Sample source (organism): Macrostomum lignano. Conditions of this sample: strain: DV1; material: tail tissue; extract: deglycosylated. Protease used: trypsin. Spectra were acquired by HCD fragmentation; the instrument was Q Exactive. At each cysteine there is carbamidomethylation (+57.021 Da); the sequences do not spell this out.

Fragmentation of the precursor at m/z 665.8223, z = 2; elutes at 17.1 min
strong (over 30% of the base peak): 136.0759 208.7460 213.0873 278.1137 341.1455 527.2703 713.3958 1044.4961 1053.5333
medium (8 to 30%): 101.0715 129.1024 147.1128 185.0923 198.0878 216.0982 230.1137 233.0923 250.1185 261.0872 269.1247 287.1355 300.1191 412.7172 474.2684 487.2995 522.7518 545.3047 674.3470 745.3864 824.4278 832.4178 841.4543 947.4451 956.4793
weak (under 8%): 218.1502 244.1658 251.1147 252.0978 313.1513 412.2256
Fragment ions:
y1 +K	147.11
y2 +P	244.17
y4 +SR	487.30
y6 +PE	713.40
y7 +Q	841.45
y8 +D	956.48
y9 +P	1053.53
y9²⁺	527.27
b2 +YN	278.11
y1-H2O	129.10
y7-NH3	824.43
y7-H2O²⁺	412.23
y7-NH3²⁺	412.72
b2-NH3	261.09
a2	250.12
int. PD-CO	185.09
int. PD	213.09
int. PDQ	341.15
immonium Q	101.07
immonium Y	136.08
Putative IDs:
  YNPDQPESRPK (confidence 99%)
PTMs: none
Molecular formula: C57H87N17O20
Theoretical neutral mass: 1329.6313 Da
Mass error: -1.0 ppm
Intensity explained: 62%
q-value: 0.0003
Order not fixed by the main ion series: Y1-N2, P6-E7, S8-R9
Likely interfering peptide: QSAPDSAEAGGAAAK (2+, m/z 665.82): b2 216.10, y2 218.15, b3 287.14, y6 474.27, y7 545.30, y8 674.35, y9 745.39, y10 832.42, y11 947.45, y12 1044.50